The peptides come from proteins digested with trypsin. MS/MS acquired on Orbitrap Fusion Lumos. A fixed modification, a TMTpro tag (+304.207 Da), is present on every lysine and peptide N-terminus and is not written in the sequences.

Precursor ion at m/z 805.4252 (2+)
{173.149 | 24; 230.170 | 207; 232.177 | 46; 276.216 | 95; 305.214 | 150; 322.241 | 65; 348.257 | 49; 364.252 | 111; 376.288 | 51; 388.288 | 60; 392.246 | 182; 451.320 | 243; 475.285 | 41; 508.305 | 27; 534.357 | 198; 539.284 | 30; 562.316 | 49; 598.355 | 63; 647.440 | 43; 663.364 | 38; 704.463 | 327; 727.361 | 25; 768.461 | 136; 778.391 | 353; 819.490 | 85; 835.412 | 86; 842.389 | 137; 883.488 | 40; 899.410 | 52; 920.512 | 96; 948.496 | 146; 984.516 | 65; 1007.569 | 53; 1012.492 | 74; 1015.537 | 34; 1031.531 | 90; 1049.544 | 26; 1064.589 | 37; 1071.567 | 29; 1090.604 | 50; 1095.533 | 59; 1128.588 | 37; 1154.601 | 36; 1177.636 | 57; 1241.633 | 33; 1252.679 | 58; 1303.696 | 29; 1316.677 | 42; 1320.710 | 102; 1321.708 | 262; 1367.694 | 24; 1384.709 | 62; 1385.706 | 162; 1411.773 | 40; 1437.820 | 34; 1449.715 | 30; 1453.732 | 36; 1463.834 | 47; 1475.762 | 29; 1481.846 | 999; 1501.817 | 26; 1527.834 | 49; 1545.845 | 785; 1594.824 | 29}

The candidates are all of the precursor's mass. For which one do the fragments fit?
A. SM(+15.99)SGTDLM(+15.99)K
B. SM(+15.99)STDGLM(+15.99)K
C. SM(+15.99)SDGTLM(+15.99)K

B, i.e. SM(+15.99)STDGLM(+15.99)K. b and y ions matched: 7 for A, 11 for B and 7 for C.

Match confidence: 0.99
Ions assigned:
451.320: y1
598.355: y2
768.461: y4
883.488: y5
1071.567: y7
392.246: b1
539.284: b2
727.361: b4
842.389: b5
899.410: b6
1012.492: b7
534.357: y2-CH4SO
647.440: y3-CH4SO
704.463: y4-CH4SO
819.490: y5-CH4SO
1007.569: y7-CH4SO
1154.601: y8-CH4SO
475.285: b2-CH4SO
562.316: b3-CH4SO
663.364: b4-CH4SO
778.391: b5-CH4SO
835.412: b6-CH4SO
948.496: b7-CH4SO
1095.533: b8-CH4SO
364.252: a1
305.214: intact tag